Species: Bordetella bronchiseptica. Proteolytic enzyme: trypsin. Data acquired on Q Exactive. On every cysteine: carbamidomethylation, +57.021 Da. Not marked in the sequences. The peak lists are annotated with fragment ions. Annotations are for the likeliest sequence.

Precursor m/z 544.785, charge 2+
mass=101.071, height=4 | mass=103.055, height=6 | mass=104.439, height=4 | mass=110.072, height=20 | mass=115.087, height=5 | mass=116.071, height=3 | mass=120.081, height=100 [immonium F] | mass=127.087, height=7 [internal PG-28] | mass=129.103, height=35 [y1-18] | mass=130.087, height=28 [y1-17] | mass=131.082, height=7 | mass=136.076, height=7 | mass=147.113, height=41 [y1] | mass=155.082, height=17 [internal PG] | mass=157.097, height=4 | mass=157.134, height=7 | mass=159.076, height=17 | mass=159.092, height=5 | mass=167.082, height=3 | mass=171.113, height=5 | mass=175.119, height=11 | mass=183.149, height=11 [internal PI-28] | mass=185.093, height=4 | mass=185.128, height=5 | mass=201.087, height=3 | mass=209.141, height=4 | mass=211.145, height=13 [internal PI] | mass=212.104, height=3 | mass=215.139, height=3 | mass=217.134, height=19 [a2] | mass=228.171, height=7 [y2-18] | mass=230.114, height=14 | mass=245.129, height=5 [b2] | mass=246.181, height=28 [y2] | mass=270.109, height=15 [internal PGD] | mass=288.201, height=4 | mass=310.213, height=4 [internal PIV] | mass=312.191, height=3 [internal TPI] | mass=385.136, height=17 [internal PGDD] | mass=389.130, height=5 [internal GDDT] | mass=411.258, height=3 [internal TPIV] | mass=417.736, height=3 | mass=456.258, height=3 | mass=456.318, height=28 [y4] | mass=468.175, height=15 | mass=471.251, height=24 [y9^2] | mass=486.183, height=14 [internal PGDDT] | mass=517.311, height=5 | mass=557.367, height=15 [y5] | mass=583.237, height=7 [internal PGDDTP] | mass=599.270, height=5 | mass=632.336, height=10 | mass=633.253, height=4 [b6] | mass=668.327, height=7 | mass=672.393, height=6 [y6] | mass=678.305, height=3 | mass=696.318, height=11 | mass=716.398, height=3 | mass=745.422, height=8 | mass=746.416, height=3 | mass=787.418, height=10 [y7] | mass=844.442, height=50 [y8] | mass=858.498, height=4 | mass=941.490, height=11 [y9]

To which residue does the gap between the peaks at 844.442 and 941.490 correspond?
gap=97.048; residue=proline (P); residue mass=97.053

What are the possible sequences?
FPGDDTPIVK
Assignment confidence: 99%

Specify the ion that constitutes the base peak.
The ion immonium F accounts for m/z 120.081: the immonium ion of phenylalanine.